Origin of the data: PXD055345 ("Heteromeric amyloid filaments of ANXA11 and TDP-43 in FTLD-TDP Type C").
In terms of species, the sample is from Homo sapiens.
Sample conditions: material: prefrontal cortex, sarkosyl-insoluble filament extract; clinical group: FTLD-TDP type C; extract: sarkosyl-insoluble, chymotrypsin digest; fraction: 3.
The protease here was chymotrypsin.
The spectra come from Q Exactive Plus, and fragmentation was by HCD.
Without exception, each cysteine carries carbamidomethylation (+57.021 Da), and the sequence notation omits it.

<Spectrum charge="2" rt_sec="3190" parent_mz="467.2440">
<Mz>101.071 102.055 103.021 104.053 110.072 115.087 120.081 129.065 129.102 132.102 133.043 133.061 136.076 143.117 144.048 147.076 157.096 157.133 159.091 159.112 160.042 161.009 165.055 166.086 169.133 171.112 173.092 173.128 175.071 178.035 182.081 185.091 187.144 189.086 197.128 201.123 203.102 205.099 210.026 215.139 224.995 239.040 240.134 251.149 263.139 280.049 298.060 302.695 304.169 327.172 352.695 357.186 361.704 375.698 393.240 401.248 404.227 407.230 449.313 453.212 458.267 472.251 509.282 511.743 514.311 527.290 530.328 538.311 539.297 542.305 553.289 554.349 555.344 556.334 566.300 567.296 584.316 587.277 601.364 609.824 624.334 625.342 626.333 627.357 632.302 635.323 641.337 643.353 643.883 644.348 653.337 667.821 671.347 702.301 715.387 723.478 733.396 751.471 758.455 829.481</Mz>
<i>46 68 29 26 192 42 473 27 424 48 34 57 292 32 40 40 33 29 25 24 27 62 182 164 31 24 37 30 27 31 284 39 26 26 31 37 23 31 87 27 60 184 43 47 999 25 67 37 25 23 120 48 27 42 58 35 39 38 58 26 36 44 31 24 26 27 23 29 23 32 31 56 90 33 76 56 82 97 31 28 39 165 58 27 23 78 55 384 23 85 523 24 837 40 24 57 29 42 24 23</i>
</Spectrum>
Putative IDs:
- EARLGGSPF (very strong, 99%)
Monoisotopic mass: 932.4716 Da
Precursor error: +2.0 ppm
Matched intensity: 47%
Cleavages seen: 6 of 8
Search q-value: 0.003
Species: Homo sapiens
Order not fixed by the main ion series: E1-A2, L4-G5
Peaks accounted for:
  102.055 a_1
  120.081 F immonium
  143.117 int. LG-CO
  157.096 int. SP-CO
  166.086 y_1
  171.112 int. LG
  173.092 a_2
  185.091 int. SP
  263.139 y_2
  327.172 b_7-H2O 2+
  357.186 b_3
  375.698 b_8-H2O 2+
  509.282 b_5-H2O
  527.290 b_5
  566.300 b_6-H2O
  567.296 b_6-NH3
  584.316 b_6
  643.353 a_7
  653.337 b_7-H2O
  671.347 b_7
  715.387 y_7-H2O
  733.396 y_7